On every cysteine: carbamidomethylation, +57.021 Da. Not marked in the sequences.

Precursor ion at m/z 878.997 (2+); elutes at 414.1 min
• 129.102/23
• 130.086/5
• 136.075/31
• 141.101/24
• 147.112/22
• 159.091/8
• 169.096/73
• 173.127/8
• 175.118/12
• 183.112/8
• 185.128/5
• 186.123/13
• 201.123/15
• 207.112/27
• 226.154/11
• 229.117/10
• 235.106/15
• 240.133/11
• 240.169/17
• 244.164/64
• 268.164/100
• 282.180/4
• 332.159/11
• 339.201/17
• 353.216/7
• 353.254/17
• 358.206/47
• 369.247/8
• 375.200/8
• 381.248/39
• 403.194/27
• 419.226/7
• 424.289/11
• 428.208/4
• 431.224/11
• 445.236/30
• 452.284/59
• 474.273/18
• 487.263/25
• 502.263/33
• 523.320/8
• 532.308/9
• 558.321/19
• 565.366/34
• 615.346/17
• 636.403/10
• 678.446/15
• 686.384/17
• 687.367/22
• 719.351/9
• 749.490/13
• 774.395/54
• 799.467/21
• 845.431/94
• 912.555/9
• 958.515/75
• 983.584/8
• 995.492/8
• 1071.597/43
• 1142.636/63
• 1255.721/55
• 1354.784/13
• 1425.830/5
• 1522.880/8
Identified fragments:
y1-H2O: 129.102
y1-NH3: 130.086
imm. Y: 136.075
internal AP-CO: 141.101
y1: 147.112
internal AP: 169.096
internal IS-CO: 173.127
internal IS-H2O: 183.112
internal IA: 185.128
internal IS: 201.123
a2: 207.112
y2-H2O: 226.154
b2: 235.106
internal APA: 240.133
y2: 244.164
internal PAV: 268.164
b3: 332.159
internal APAV: 339.201
y3: 358.206
internal ALLA: 369.247
a4: 375.200
internal PAVI: 381.248
b4: 403.194
y4-NH3: 428.208
y4: 445.236
internal PAVIA: 452.284
b5: 502.263
y5: 558.321
internal PAVIAL: 565.366
b6: 615.346
b7: 686.384
y6: 687.367
y7: 774.395
b8: 799.467
y8: 845.431
b9: 912.555
y9: 958.515
b10: 983.584
y10: 1071.597
y11: 1142.636
y12: 1255.721
y13: 1354.784
y14: 1425.830
y15: 1522.880
Candidate sequences:
* YAPAVIALLASEISNPK: near certain, 99%
PTMs: none
Molecular formula: C81H133N19O24
Share of listed intensity explained: 85%
Bonds covered: 15 of 16
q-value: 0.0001
Source protein: Saposin B-type domain-containing protein (TRIADDRAFT_64206, B3S649)

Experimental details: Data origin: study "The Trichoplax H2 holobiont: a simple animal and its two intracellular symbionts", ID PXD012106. The sample analysed here came from Trichoplax sp. H2. Recorded for this sample: material: whole animals. The sample was digested using trypsin. These are HCD spectra acquired on Q Exactive.